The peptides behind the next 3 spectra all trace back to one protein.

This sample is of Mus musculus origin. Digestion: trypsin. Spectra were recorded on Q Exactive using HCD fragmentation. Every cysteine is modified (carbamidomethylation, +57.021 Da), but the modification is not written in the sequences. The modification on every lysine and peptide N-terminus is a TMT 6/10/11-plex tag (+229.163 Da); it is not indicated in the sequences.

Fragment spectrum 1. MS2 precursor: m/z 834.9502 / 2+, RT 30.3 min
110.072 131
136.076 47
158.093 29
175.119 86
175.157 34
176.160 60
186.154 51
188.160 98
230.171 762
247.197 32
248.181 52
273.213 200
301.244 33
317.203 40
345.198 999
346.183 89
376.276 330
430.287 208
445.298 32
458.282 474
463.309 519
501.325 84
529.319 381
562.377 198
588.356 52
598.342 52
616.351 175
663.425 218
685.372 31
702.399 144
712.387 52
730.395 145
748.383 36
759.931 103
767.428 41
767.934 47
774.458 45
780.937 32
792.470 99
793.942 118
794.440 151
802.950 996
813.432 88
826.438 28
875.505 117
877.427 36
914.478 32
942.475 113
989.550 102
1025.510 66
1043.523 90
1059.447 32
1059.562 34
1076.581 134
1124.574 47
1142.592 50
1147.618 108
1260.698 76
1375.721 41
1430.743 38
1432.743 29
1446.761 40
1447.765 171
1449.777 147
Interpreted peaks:
mz,ion
376.276,y1 +K
463.309,y2 +S
562.377,y3 +V
663.425,y4 +T
792.470,y5 +E
345.198,b1 +D
458.282,b2 +L
529.319,b3 +A
616.351,b4 +S
730.395,b5 +N
877.427,b6 +M[+15.9949]
445.298,y2-H2O
774.458,y5-H2O
875.505,y6-CH4SO
989.550,y7-CH4SO
1076.581,y8-CH4SO
1147.618,y9-CH4SO
1260.698,y10-CH4SO
598.342,b4-H2O
712.387,b5-H2O
813.432,b6-CH4SO
942.475,b7-CH4SO
1043.523,b8-CH4SO
1142.592,b9-CH4SO
317.203,a1
430.287,a2
501.325,a3
588.356,a4
702.399,a5
802.950,prec-CH4SO^2
826.438,prec-NH3^2
230.171,intact tag
Possible peptides:
#1 DLASNM[+15.9949]ETVSK	99%

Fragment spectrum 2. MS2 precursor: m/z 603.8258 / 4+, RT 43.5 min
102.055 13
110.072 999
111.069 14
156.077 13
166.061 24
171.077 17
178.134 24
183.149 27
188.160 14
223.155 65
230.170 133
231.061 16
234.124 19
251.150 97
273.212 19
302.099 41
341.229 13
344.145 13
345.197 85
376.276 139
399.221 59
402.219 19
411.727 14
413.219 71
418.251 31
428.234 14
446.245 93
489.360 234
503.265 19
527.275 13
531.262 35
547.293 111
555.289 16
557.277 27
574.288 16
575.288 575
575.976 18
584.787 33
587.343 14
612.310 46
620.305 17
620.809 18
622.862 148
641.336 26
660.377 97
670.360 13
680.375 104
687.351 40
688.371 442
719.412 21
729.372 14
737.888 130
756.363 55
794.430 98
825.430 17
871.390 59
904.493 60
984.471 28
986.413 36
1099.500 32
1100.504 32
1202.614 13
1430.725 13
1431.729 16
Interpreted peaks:
mz,ion
376.276,y1 +K
489.360,y2 +L
719.412,y4 +DD
904.493,y6 +GQ
587.343,y8^2 +LR
622.862,y9^2 +A
680.375,y10^2 +D
737.888,y11^2 +D
794.430,y12^2 +L
345.197,b1 +D
446.245,b2 +T
575.288,b3 +Q[+0.9840]
688.371,b4 +L
825.430,b5 +H
413.219,b5^2
527.275,b7^2 +LD
584.787,b8^2 +D
620.305,b9^2 +A
729.372,y11-NH3^2
428.234,b2-H2O
557.277,b3-H2O
670.360,b4-H2O
418.251,a2
547.293,a3
660.377,a4
223.155,int. LH-CO
231.061,int. DD
251.150,int. LH
302.099,int. DDA
341.229,int. ALR
344.145,int. LDD
110.072,immonium H
230.170,intact tag
620.809,b9^2+i
Possible peptides:
#1 DTQ[+0.9840]LHLDDALRGQDDLK	99%

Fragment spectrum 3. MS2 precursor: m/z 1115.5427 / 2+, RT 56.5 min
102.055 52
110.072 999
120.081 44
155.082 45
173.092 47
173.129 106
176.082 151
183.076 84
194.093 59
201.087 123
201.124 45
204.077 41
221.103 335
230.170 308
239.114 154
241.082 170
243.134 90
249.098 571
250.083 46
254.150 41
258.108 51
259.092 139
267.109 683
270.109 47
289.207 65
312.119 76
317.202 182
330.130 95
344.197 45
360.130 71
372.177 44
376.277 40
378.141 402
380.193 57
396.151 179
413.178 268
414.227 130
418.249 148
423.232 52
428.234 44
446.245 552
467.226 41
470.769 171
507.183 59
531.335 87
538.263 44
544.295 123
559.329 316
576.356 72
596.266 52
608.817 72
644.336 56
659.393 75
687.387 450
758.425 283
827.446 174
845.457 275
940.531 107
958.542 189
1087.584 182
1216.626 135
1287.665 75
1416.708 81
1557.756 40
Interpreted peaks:
mz,ion
317.202,b1 +S
446.245,b2 +E
559.329,b3 +L
687.387,b4 +Q
758.425,b5 +A
845.457,b6 +S
958.542,b7 +L
1087.584,b8 +E
1216.626,b9 +E
1287.665,b10 +A
1416.708,b11 +E
259.092,y2-H2O
396.151,y3-H2O
428.234,b2-H2O
827.446,b6-H2O
940.531,b7-H2O
1557.756,b13-NH3
289.207,a1
418.249,a2
531.335,a3
659.393,a4
173.092,int. EA-CO
173.129,int. SL-CO
183.076,int. EA-H2O
201.087,int. EA
201.124,int. SL
239.114,int. EH-CO
243.134,int. EL
249.098,int. EH-H2O
267.109,int. EH
312.119,int. EEA-H2O
330.130,int. EEA
372.177,int. LEE
380.193,int. LEH
467.226,int. SLEH
102.055,immonium E
110.072,immonium H
230.170,intact tag
Possible peptides:
#1 SELQASLEEAEASLEHEE	90%

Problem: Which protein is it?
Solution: Myosin-4 (Myh4, Q5SX39).